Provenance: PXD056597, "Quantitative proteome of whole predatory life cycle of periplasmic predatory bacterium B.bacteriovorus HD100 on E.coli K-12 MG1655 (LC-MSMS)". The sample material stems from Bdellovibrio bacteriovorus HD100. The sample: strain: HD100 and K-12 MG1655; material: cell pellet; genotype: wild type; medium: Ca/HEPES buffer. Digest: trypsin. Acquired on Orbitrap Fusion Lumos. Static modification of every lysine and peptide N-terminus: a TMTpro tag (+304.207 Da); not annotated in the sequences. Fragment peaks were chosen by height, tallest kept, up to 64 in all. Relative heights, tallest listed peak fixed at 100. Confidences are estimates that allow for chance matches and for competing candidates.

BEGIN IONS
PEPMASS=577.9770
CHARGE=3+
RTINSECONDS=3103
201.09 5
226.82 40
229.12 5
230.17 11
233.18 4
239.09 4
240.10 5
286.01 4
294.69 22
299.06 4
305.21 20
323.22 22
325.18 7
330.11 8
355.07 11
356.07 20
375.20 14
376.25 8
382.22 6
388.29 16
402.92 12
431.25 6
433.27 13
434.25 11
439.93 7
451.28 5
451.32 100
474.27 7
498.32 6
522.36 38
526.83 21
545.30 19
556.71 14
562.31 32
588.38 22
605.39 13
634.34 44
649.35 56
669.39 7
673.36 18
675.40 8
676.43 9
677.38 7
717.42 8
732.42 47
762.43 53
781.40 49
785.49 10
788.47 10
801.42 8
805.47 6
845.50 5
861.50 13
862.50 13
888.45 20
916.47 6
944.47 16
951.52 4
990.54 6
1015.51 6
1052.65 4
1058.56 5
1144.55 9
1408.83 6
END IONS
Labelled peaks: 451.32 (y1), 588.38 (y2), 294.69 (y2++), 717.42 (y3), 951.52 (y5), 376.25 (b1), 634.34 (b3), 781.40 (b4), 944.47 (b5), 1015.51 (b6), 1144.55 (b7), 916.47 (a5), 305.21 (tag ion)
Putative peptide: AEEFYAEHK
Match confidence: 0.99
Formula: C67[13C]14H120N14[15N]4O23 | Organism: Bdellovibrio bacteriovorus | Order taken from the database: none
Further peaks fit a co-eluting peptide: EQLGLSQQAVAER/3 at m/z 578.32, with 375.20 (y3), 474.27 (y4), 545.30 (y5), 562.31 (b2), 673.36 (y6), 675.40 (b3), 732.42 (b4), 801.42 (y7), 845.50 (b5), 888.45 (y8), 1058.56 (y10)